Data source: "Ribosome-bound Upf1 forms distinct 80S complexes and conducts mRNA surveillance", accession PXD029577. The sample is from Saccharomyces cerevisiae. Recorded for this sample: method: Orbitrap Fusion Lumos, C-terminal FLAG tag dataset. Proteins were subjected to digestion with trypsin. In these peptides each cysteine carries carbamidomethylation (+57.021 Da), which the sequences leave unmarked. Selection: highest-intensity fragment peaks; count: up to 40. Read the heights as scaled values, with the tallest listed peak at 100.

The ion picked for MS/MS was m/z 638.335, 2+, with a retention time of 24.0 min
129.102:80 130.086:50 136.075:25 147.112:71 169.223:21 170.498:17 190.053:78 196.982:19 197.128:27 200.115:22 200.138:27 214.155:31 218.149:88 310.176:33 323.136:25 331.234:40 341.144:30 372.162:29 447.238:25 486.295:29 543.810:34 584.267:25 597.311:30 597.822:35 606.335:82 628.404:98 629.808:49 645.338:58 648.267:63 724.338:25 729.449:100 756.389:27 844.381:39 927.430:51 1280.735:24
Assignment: (ac)-M(ox)DNKTPVTLAK (firm, 99%)
Calculated monoisotopic mass: 1274.6540 Da
Intensity explained: 65%
Bonds covered: 8 of 10
Source protein: Small ribosomal subunit protein eS28A (RPS28A, Q3E7X9)
Location: 1-11
Precursor neutral mass: 1274.655 Da
Residues the ladder does not order: N3-K4, P6-V7
Fragment annotation:
- y7, 729.449
- y6, 628.404
- y2, 218.149
- prec-CH4SO++, 606.335
- y1-H2O, 129.102
- b1, 190.053
- y1, 147.112
- b5, 648.267
- b8-H2O, 927.430
- y1-NH3, 130.086
- y3, 331.234
- b7, 844.381
- y10++, 543.810
- y9++, 486.295
- int(PV), 197.128
- y2-H2O, 200.138
- b5-CH4SO, 584.267